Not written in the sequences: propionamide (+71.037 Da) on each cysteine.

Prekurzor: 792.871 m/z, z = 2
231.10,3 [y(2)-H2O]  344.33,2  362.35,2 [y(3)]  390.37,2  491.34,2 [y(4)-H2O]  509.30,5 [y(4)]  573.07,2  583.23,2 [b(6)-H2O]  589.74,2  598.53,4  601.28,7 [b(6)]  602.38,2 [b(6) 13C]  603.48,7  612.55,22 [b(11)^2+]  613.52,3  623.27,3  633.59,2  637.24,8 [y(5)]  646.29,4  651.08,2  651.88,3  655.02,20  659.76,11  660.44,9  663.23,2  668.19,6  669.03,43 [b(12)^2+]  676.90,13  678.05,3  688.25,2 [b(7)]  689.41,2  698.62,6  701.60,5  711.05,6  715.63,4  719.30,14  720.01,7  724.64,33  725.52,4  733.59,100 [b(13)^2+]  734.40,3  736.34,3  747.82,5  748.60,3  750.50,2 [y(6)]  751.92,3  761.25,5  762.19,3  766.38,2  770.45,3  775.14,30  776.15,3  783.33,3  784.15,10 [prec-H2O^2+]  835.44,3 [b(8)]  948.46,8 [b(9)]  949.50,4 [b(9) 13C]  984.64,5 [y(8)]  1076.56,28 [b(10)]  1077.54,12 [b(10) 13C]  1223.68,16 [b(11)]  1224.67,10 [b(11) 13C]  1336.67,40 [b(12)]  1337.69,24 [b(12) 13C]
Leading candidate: AHTAGYSM[+15.9949]LQFIET
Confidence: 99%
Modified residues: oxidation on M8
Elemental formula: C70H105N17O23S
Monoisotopic mass: 1583.7290 Da
Backbone bonds with an ion: 8 of 13
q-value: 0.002
Precursor neutral mass: 1583.727 Da

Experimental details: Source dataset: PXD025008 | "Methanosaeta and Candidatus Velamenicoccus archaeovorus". Sample details: run type: fraction series; organism: Methanosaeta and Candidatus Velamenicoccus archaeovorus (enrichment culture); material: cells; medium: methanogenic medium with limonene as carbon source; fraction: gel slice 10. The digesting enzyme was trypsin. Spectra were recorded on LTQ Orbitrap Velos using CID fragmentation. Fragments were measured at unit resolution, so match them within 0.5 m/z.